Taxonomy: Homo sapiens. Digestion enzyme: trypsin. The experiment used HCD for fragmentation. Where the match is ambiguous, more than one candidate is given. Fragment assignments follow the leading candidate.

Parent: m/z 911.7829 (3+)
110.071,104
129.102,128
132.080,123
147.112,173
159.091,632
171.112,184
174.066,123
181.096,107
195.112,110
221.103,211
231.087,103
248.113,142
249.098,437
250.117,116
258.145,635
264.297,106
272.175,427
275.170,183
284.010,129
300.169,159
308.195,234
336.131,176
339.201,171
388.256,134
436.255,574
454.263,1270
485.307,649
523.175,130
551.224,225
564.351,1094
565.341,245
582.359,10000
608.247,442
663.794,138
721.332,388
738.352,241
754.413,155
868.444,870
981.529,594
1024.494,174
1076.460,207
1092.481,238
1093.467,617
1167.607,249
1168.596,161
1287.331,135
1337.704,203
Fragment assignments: immonium H = 110.071; y1-18 = 129.102; y1 = 147.112; immonium W = 159.091; int GL = 171.112; int PP = 195.112; b2-18 = 248.113; b2-17 = 249.098; y2-17 = 258.145; int LW-28 = 272.175; y2 = 275.170; int LW = 300.169; int PPL = 308.195; b3-17 = 336.131; int PLQ = 339.201; y3 = 388.256; int PPLQ = 436.255; y4 = 485.307; b5-17 = 551.224; y5-17 = 565.341; y5 = 582.359; b6-17 = 608.247; b7-17 = 721.332; b7 = 738.352; y7 = 754.413; y8 = 868.444; y9 = 981.529; b11-18 = 1092.481; b11-17 = 1093.467; y10 = 1167.607; y12 = 1337.704
Best hit: QHSTNGLSGNNPTSGLWINGDPPLQK via the M+1 peak [good, 90%]
PTMs: none
Calculated monoisotopic mass: 2731.3314 Da
Backbone bonds with an ion: 11 of 25
Taxon: Homo sapiens
Order not fixed by the main ion series: Q1-L7, S8-S14, G15-L16, G20-D21